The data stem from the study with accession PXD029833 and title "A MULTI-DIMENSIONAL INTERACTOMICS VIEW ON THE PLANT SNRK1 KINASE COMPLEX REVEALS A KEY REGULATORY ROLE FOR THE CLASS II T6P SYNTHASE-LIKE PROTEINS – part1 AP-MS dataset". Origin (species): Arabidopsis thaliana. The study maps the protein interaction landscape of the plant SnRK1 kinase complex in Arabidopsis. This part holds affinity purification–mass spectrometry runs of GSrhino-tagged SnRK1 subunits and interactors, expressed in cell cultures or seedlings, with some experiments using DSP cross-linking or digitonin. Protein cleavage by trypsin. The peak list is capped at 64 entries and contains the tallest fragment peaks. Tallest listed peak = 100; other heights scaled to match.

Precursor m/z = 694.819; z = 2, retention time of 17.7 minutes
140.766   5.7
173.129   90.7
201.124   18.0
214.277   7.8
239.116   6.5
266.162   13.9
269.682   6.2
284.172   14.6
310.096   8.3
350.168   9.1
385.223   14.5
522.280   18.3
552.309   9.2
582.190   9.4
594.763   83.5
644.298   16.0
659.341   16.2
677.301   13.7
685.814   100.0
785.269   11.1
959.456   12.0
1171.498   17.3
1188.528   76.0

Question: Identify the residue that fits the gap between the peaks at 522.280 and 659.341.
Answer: The gap equals 137.061 and corresponds to histidine (H), which has a residue mass of 137.059.

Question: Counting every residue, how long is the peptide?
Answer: Peptide length = 12 residues.

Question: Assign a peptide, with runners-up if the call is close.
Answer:
- TVNDDANHHTHK (confident)

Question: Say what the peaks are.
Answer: 173.129: a2+; 201.124: b2+; 239.116: HT internal; 266.162: y2-H2O+; 284.172: y2+; 385.223: y3+; 522.280: y4+; 594.763: y10++; 644.298: y11++; 659.341: y5+; 685.814: prec-H2O++; 959.456: y8+; 1171.498: y10-NH3+; 1188.528: y10+

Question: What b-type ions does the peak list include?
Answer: b2.